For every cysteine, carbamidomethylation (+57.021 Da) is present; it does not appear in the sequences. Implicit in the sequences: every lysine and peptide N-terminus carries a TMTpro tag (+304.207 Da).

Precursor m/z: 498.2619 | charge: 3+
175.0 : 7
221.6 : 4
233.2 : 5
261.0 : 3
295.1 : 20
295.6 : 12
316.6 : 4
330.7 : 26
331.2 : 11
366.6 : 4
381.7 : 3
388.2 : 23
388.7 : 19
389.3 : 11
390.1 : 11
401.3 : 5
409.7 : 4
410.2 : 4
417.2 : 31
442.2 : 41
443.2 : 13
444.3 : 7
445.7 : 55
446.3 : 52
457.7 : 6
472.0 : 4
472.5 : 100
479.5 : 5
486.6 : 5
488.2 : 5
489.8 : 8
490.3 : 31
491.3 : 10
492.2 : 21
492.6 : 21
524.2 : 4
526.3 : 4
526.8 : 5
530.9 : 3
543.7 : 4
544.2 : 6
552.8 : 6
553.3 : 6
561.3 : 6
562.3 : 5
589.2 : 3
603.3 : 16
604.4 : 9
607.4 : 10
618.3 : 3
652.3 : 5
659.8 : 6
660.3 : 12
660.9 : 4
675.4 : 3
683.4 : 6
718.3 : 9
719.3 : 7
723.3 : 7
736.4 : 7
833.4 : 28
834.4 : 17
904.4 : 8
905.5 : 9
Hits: {"HFADDLTVDR": "firm"}
Modifications: only the fixed ones | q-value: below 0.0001 | Source protein: Electron transfer flavoprotein subunit beta (KY5_0897c, A0A291Q352) | Neutral mass: 1491.764 Da | Order not fixed by the main ion series: V8-D9
Peaks accounted for: b5++ (445.7), b1+ (442.2), y4+ (490.3), y7++ (417.2), y7+ (833.4), b3++ (330.7), b4++ (388.2), prec-H2O+++ (492.6), b2++ (295.1), y7+ iso1 (834.4), y5+ (603.3), b1+ iso1 (443.2), y4+ iso1 (491.3), y6+ (718.3), y8+ (904.4), b7++ (552.8), a2+ (561.3), b9++ (659.8), y9++ (526.3)

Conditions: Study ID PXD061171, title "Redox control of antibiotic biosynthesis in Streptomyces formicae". Source organism: Streptomyces formicae. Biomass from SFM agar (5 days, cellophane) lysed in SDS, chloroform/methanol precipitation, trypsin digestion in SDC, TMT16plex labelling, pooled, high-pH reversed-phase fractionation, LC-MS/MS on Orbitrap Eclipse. Sample conditions: material: whole-cell biomass; medium: SFM agar; time: 5 days growth. Proteins were subjected to digestion with trypsin. Spectra were recorded on Orbitrap Eclipse using CID fragmentation. Fragment m/z values are accurate only to about 0.5.